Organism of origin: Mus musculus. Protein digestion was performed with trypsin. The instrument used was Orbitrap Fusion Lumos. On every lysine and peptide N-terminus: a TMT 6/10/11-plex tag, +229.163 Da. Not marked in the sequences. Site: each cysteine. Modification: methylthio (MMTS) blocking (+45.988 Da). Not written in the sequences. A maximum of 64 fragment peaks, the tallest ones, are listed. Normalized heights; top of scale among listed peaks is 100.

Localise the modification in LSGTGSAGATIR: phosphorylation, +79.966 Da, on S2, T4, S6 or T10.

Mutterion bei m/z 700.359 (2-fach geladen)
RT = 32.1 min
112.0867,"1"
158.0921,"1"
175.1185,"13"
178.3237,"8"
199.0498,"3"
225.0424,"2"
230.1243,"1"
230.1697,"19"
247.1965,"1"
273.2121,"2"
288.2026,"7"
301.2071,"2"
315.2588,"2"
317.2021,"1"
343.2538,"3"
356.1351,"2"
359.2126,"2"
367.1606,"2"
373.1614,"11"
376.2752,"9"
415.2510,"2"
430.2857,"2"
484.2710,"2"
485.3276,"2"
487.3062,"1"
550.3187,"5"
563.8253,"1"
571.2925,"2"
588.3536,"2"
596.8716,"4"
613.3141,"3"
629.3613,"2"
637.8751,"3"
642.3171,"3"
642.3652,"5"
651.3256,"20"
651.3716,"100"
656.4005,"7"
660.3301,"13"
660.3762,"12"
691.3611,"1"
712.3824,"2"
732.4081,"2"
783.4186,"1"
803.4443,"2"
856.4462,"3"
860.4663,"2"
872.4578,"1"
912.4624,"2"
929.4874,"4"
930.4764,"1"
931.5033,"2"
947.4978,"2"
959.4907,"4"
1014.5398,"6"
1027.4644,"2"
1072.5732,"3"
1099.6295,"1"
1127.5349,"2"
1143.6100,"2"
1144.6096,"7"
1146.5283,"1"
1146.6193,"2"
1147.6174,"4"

T10 accounts for b7 at 803.4443, b8 at 860.4663 and b9 at 931.5033, which S6 cannot do. b7 at 803.4443, b8 at 860.4663 and b9 at 931.5033 can be matched with the modification on T10, but not with it on T4. Looking at b7 at 803.4443, b8 at 860.4663 and b9 at 931.5033, the match is with T10, not with S2. The modified residue is T10: LSGTGSAGAT(ph)IR.

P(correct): 99%
What each peak is: Imm-R-17 (112.09); y1-17 (158.09); y1 (175.12); intact tag (230.17); y2 (288.20); a1 (315.26); b1 (343.25); b2 (430.29); b3 (487.31); b4 (588.35); prec-98^2+ (651.37); prec-18^2+ (691.36); b6 (732.41); b7 (803.44); b8 (860.47); y10-98 (872.46); b9 (931.50); y11-98 (959.49); b10-98 (1014.54)